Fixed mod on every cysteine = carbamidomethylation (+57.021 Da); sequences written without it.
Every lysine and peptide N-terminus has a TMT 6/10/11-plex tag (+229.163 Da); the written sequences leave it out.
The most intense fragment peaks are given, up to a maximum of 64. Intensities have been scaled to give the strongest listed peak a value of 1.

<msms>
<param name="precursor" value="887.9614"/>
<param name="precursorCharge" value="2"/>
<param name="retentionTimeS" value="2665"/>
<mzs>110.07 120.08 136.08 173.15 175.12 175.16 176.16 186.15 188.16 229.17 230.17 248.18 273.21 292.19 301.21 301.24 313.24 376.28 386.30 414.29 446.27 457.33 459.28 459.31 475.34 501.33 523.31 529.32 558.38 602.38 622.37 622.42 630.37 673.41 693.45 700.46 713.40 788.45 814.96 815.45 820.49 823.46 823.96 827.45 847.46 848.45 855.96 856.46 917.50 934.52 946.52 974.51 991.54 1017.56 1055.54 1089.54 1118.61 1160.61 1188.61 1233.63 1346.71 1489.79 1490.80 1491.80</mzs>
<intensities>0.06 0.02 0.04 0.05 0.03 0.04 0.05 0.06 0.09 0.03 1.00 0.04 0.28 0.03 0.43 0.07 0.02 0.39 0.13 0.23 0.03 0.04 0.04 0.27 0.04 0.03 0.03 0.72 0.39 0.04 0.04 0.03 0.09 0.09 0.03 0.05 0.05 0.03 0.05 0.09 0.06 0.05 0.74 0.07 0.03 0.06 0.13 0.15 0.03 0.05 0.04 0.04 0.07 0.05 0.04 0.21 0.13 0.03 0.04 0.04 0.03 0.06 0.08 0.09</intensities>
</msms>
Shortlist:
* ALDTM[+15.9949]NFDVM[+15.9949]K | 99%
Modifications: oxidation on M5 and oxidation on M10 | Elemental formula: C71[13C]8H129N15[15N]2O24S2 | Calculated mass: 1773.9047 Da | Error: +2.0 ppm | Share of listed intensity explained: 64% | Species: Mus musculus | Neutral mass: 1773.908 Da | Residues the ladder does not order: M5-V9
Fragment ions:
376.28  y1
523.31  y2
301.21  b1
414.29  b2
529.32  b3
630.37  b4
459.31  y2-CH4SO
558.38  y3-CH4SO
673.41  y4-CH4SO
934.52  y6-CH4SO
713.40  b5-CH4SO
827.45  b6-CH4SO
974.51  b7-CH4SO
1089.54  b8-CH4SO
1188.61  b9-CH4SO
273.21  a1
386.30  a2
501.33  a3
602.38  a4
855.96  precursor-CH4SO++
120.08  F immonium
230.17  whole tag
856.46  precursor-CH4SO++ iso1

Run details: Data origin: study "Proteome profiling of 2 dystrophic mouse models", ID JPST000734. Material from Mus musculus was analysed. Recorded for this sample: strain: C57BL/6 background; material: tibialis anterior muscle; health: mixed: healthy and Duchenne muscular dystrophy models; multiplexed genotypes: wild type, mdx, mdx52 (3 mice each); fraction: IEF fraction 27. The digest was prepared with trypsin. Acquisition details: instrument Q Exactive, fragmentation HCD.